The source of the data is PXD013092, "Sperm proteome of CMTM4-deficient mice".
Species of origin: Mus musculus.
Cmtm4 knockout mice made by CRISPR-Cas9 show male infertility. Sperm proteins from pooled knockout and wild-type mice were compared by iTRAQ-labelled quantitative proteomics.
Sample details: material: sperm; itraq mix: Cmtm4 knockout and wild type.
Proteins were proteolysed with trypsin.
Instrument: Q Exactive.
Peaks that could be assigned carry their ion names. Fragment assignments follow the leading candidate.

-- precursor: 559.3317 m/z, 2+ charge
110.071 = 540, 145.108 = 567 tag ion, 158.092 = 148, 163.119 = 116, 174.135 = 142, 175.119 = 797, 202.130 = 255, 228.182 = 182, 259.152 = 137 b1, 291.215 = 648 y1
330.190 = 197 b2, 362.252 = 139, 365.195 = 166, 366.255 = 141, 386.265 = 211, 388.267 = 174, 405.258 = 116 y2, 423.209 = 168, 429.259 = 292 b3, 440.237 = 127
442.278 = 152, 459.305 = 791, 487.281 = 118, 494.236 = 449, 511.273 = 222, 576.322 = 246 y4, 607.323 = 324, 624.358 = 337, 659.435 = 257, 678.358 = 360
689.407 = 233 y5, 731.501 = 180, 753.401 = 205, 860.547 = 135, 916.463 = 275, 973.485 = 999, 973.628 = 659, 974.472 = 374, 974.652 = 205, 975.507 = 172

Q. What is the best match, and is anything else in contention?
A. (itraq4)-NAVIGNNK(itraq4) (confidence 99%)